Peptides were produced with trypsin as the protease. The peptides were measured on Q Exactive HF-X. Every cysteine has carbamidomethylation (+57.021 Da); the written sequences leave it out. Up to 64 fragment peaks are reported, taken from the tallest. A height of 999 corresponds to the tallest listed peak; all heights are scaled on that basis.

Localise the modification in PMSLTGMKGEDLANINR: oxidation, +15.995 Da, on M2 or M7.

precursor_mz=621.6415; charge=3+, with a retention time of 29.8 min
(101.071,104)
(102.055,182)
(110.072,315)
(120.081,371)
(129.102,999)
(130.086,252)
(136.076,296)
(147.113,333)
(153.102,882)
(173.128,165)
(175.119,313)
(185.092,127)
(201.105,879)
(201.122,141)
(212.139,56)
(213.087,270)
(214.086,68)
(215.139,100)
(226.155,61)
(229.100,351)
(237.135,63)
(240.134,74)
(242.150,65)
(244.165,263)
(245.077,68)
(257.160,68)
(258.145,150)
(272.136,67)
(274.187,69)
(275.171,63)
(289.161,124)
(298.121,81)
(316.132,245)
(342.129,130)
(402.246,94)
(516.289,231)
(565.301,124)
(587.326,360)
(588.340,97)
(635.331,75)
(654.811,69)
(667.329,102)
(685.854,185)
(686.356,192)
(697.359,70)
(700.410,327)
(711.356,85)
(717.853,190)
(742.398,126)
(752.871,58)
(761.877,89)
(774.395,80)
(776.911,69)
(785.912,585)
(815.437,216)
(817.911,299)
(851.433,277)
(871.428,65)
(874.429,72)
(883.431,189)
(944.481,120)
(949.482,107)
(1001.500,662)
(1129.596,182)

Localization to M7 is in line with b2 at 229.100, b3 at 316.132 and y15 2+ at 817.911; localization to M2 is not. The location is M7: PMSLTGM(+15.99)KGEDLANINR.

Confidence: secure, 99%
Fragment annotation: 175.119 (y1) | 289.161 (y2) | 402.246 (y3) | 516.289 (y4) | 587.326 (y5) | 700.410 (y6) | 815.437 (y7) | 944.481 (y8) | 1001.500 (y9) | 1129.596 (y10) | 565.301 (y10 2+) | 667.329 (y12 2+) | 717.853 (y13 2+) | 774.395 (y14 2+) | 817.911 (y15 2+) | 883.431 (y16 2+) | 229.100 (b2) | 316.132 (b3) | 272.136 (y2-NH3) | 635.331 (y12-CH4SO 2+) | 685.854 (y13-CH4SO 2+) | 742.398 (y14-CH4SO 2+) | 785.912 (y15-CH4SO 2+) | 851.433 (y16-CH4SO 2+) | 874.429 (y16-H2O 2+) | 298.121 (b3-H2O) | 201.105 (a2) | 173.128 (SL-CO internal) | 201.122 (SL internal) | 215.139 (LT internal) | 245.077 (ED internal) | 102.055 (Imm-E) | 686.356 (y13-CH4SO 2+ 13C)